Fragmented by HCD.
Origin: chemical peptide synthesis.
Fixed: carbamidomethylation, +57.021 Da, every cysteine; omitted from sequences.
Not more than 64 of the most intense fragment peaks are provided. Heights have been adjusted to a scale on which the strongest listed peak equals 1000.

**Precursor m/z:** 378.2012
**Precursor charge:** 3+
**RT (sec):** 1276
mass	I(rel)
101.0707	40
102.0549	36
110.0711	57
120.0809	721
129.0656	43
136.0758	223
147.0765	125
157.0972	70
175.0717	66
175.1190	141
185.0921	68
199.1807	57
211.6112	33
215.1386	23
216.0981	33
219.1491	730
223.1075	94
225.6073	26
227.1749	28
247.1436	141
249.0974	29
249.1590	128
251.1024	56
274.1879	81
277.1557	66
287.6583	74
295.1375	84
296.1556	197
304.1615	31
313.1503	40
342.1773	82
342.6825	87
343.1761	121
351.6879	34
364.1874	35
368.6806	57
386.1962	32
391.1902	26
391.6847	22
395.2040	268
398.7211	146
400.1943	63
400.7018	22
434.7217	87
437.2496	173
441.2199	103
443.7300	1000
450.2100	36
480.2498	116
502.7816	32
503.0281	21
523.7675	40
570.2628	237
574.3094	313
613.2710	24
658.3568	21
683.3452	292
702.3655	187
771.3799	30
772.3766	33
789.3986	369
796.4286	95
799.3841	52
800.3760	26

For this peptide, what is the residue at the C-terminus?
Arginine, i.e. R.

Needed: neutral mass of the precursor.
Taking the proton mass 1.00728 off the m/z and then multiplying by 3 gives 1131.582 Da.

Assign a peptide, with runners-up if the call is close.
{"FVPSQHYVR": "99%"}

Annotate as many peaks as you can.
ion	m/z
immonium Q	101.0707
immonium H	110.0711
immonium F	120.0809
immonium Y	136.0758
internal-PS-CO	157.0972
y(1)	175.1190
internal-PS	185.0921
internal-SQ	216.0981
a(2)	219.1491
b(2)	247.1436
y(2)	274.1879
y(4)²⁺	287.6583
internal-PSQ-H2O	295.1375
y(7)³⁺	296.1556
internal-PSQ	313.1503
y(5)-NH3²⁺	343.1761
y(5)²⁺	351.6879
y(6)-H2O²⁺	386.1962
y(6)²⁺	395.2040
y(7)-H2O²⁺	434.7217
y(3)	437.2496
y(7)²⁺	443.7300
internal-PSQH	450.2100
y(4)	574.3094
internal-PSQHY	613.2710
y(5)	702.3655
y(6)-NH3	772.3766
y(6)	789.3986